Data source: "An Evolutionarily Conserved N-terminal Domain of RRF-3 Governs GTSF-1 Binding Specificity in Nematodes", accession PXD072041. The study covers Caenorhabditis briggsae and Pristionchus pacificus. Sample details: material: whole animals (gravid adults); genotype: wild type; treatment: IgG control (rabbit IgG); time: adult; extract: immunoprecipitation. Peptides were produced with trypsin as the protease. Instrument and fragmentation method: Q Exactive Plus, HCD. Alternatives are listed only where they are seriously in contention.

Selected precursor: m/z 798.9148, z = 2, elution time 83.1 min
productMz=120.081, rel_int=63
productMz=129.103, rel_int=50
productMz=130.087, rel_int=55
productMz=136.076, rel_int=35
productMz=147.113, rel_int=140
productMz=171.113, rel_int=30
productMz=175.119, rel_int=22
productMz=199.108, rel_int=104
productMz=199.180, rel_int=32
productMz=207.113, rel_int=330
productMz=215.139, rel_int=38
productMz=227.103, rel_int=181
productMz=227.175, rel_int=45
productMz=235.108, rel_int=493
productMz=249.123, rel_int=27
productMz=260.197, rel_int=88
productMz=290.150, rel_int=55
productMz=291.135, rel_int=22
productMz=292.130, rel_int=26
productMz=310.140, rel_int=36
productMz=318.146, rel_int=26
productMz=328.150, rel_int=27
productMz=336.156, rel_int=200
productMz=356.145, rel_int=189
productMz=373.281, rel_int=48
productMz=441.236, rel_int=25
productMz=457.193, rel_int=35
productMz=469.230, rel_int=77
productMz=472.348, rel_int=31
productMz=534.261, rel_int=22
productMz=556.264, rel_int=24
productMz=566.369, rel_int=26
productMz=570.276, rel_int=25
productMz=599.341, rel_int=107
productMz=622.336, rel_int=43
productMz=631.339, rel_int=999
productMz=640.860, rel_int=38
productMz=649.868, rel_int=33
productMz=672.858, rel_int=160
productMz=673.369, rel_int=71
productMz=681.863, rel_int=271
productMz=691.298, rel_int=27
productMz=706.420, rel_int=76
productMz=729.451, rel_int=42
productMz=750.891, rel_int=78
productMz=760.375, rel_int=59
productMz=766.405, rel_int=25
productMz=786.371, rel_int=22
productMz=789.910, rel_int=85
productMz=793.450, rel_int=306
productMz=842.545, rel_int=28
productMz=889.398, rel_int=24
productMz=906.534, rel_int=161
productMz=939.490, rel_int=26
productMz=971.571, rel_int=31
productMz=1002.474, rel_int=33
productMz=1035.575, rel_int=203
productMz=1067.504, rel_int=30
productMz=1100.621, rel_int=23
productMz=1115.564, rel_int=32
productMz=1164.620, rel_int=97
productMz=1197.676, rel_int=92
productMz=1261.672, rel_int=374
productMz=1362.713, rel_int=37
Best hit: SFTPEEISSM(+15.99)VLIK
ID confidence: 99%
Theoretical neutral mass: 1595.8117 Da
Precursor error: +2.1 ppm
Intensity explained: 88%
Bond coverage: 11 of 13
Source protein: Uncharacterized protein (WBGene00304912, A0A8R1Z8F5)
Fragment annotation:
  120.081 imm F
  129.103 y1-H2O
  130.087 y1-NH3
  147.113 y1
  171.113 TP-CO internal
  199.108 TP internal
  199.180 LI-CO internal
  207.113 a2
  227.103 PE internal
  227.175 LI internal
  235.108 b2
  249.123 FT internal
  260.197 y2
  310.140 TPE-H2O internal
  318.146 b3-H2O
  328.150 TPE internal
  336.156 b3
  356.145 PEE internal
  373.281 y3
  457.193 TPEE internal
  469.230 PEEI internal
  472.348 y4
  556.264 PEEIS internal
  599.341 y11-CH4SO^2
  622.336 y11-H2O^2
  631.339 y11^2
  649.868 y12-CH4SO^2
  672.858 y12-H2O^2
  681.863 y12^2
  691.298 b6
  706.420 y6
  729.451 y7-CH4SO
  786.371 b7-H2O
  789.910 precursor-H2O^2
  793.450 y7
  906.534 y8
  1035.575 y9
  1100.621 y10-CH4SO
  1164.620 y10
  1197.676 y11-CH4SO
  1261.672 y11
  1362.713 y12